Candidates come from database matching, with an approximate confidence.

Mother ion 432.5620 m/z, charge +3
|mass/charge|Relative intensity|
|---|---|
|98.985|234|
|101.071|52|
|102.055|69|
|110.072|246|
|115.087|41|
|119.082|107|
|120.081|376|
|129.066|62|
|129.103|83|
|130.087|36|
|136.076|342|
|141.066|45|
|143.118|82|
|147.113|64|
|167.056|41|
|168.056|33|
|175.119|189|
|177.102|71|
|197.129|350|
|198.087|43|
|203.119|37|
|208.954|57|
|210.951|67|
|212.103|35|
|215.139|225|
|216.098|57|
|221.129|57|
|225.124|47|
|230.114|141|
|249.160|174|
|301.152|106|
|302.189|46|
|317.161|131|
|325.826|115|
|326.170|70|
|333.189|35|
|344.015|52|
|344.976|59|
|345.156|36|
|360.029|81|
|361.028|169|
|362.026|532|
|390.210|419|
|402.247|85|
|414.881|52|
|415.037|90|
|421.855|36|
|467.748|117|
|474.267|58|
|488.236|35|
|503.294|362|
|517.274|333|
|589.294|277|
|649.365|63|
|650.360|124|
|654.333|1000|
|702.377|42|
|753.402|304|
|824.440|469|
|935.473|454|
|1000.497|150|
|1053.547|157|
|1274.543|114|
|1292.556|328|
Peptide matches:
  ELTQAVHDNLR | 99%
PTMs: none
Formula: C54H90N18O19
Calculated monoisotopic mass: 1294.6630 Da
Precursor mass error: +0.9 ppm
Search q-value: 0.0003
Neutral mass: 1294.664 Da
Residues whose order the peaks leave open: E1-L2, T3-Q4, N9-L10
Ion assignments: 654.33 is y5, 824.44 is y7, 935.47 is y8-NH3, 390.21 is b7²⁺, 517.27 is y4, 753.40 is y6, 110.07 is imm(H), 215.14 is a2, 175.12 is y1, 1053.55 is y9, 230.11 is int. TQ, 467.75 is y8-H2O²⁺, 301.15 is int. TQA, 402.25 is y3, 326.17 is b3-H2O, 102.06 is a1, 101.07 is imm(Q), 225.12 is b2-H2O, 212.10 is int. TQ-H2O

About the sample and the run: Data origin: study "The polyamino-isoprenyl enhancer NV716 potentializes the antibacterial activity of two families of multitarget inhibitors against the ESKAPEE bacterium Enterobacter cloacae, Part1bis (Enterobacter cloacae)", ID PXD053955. Sample source (organism): Enterobacter cloacae. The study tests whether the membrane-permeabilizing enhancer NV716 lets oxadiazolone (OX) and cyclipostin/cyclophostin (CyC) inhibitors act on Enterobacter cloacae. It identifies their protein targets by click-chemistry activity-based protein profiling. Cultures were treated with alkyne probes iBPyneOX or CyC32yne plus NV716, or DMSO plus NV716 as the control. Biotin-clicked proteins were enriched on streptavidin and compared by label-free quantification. The proteins had been digested by trypsin. Spectrometer: Q Exactive Plus. Processing: isotope clusters collapsed and converted to charge 1; other peaks left as measured.